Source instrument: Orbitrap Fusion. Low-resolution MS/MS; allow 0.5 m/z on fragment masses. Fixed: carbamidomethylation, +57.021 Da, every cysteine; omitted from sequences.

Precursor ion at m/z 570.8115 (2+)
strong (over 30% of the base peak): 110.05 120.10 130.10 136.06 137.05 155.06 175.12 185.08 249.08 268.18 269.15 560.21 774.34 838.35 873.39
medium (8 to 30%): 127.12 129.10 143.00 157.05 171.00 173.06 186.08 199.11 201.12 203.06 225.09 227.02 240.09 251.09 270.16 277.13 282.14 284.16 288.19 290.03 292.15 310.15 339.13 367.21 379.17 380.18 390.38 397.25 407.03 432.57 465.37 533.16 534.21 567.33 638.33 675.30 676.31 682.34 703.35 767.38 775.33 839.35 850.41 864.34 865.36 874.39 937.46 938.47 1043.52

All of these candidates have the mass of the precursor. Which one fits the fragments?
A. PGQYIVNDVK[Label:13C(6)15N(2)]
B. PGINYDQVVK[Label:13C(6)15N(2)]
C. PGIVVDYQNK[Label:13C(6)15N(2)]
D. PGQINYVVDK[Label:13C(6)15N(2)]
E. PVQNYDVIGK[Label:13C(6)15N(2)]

C, i.e. PGIVVDYQNK[Label:13C(6)15N(2)]. How many b and y ions does each candidate match? 3 for A, 5 for B, 10 for C, 3 for D and 3 for E.

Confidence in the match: 99%
What each peak is: 127.12 [a2], 136.06 [imm. Y], 155.06 [y1 or b2], 240.09 [a3], 251.09 [y2-H2O], 268.18 [b3], 269.15 [y2], 339.13 [a4], 367.21 [b4], 379.17 [y3-H2O], 380.18 [y3-NH3], 397.25 [y3], 560.21 [y4], 675.30 [y5], 774.34 [y6], 775.33 [y6 M+1], 873.39 [y7], 874.39 [y7 M+1], 1043.52 [y9]